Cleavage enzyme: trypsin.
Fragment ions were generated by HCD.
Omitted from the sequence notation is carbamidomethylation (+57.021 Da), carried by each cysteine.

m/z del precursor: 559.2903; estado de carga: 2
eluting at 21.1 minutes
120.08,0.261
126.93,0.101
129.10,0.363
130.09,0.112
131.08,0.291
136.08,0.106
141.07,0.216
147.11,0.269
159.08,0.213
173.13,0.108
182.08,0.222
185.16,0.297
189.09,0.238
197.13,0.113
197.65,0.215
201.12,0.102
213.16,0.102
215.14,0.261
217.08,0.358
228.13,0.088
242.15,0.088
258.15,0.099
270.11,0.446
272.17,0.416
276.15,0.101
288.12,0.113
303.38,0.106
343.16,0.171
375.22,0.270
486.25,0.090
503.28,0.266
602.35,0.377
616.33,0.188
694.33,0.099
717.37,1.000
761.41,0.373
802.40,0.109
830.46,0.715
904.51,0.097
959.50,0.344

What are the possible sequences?
ASELDVQVEK
Assignment confidence: near certain
Runners-up: n/a

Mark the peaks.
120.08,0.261 ?
126.93,0.101 ?
129.10,0.363 y1-H2O
130.09,0.112 y1-NH3
131.08,0.291 a2
136.08,0.106 ?
141.07,0.216 b2-H2O
147.11,0.269 y1
159.08,0.213 b2
173.13,0.108 ?
182.08,0.222 ?
185.16,0.297 ?
189.09,0.238 SE-CO internal
197.13,0.113 ?
197.65,0.215 ?
201.12,0.102 ?
213.16,0.102 ?
215.14,0.261 ?
217.08,0.358 SE internal
228.13,0.088 VQ internal
242.15,0.088 ?
258.15,0.099 y2-H2O
270.11,0.446 b3-H2O
272.17,0.416 ?
276.15,0.101 y2
288.12,0.113 b3
303.38,0.106 ?
343.16,0.171 DVQ internal
375.22,0.270 y3
486.25,0.090 y4-NH3
503.28,0.266 y4
602.35,0.377 y5
616.33,0.188 ?
694.33,0.099 ?
717.37,1.000 y6
761.41,0.373 ?
802.40,0.109 ?
830.46,0.715 y7
904.51,0.097 ?
959.50,0.344 y8